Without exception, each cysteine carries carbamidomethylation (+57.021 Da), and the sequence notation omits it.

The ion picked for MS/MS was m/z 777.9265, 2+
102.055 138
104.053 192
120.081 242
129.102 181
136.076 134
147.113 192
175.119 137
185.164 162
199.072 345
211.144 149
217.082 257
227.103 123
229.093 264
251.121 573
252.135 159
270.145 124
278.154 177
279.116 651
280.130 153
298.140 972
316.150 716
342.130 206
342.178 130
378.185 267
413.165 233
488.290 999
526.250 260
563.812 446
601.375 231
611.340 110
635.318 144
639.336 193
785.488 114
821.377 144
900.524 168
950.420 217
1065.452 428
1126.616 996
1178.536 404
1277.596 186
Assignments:
m/z 102.055: a1
m/z 104.053: immonium M
m/z 129.102: y1-H2O
m/z 147.113: y1
m/z 199.072: b2-H2O
m/z 211.144: int LP
m/z 217.082: b2
m/z 227.103: int PE
m/z 278.154: y2
m/z 298.140: b3-H2O
m/z 316.150: b3
m/z 342.130: int PED
m/z 413.165: int PEDA
m/z 488.290: y4
m/z 526.250: int PEDAI
m/z 563.812: y10(2+)
m/z 601.375: y5
m/z 639.336: int PEDAIL
m/z 785.488: y7
m/z 900.524: y8
m/z 1126.616: y10
Ranking: {"ESVLPEDAILPLMK": "99%"}
Calculated monoisotopic mass: 1553.8375 Da | Cleavages seen: 9 of 13 | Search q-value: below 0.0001 | Protein's organism: Homo sapiens | Precursor neutral mass: 1553.838 Da

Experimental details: The sample originates from Homo sapiens. Recorded for this sample: strain: U2OS; material: cells. enzyme=trypsin. Data acquired on Q Exactive.